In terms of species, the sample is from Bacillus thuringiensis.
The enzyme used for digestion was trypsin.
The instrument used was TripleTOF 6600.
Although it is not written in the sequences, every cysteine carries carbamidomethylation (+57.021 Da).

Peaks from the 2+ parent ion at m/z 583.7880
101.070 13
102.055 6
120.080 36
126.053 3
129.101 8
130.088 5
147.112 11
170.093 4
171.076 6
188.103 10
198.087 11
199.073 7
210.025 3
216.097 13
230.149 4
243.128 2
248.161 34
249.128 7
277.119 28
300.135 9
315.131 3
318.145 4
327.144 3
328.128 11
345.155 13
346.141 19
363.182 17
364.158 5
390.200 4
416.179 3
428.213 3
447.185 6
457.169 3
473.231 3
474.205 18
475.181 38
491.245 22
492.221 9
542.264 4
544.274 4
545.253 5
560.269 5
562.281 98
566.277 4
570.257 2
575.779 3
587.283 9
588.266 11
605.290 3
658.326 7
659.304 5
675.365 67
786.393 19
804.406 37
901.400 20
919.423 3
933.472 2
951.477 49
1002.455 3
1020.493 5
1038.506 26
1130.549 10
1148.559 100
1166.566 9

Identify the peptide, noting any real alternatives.
QSFEIAQDTK 0.99

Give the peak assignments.
y1 at 147.11, y2 at 248.16, y3 at 363.18, y4 at 491.25, y5 at 562.28, y6 at 675.37, y7 at 804.41, y8 at 951.48, y9 at 1038.51, b2 at 216.10, b5 at 605.29, y1-H2O at 129.10, y1-NH3 at 130.09, y2-H2O at 230.15, y4-H2O at 473.23, y5-H2O at 544.27, y5-NH3 at 545.25, y8-H2O at 933.47, y9-H2O at 1020.49, b2-H2O at 198.09, b2-NH3 at 199.07, b3-H2O at 345.16, b3-NH3 at 346.14, b4-NH3 at 475.18, b5-H2O at 587.28, b5-NH3 at 588.27, b6-NH3 at 659.30, b8-H2O at 901.40, b9-H2O at 1002.46, a1 at 101.07, a2 at 188.10, precursor at 1166.57, internal-FE at 277.12, internal-AQD at 315.13, internal-FEI at 390.20, internal-AQDT at 416.18, internal-IAQD at 428.21, imm(E) at 102.06, imm(F) at 120.08

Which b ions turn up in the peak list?
b2 and b5.

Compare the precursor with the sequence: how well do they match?
theoretical_mz=583.7880; error=-0.1 ppm.

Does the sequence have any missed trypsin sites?
No, none.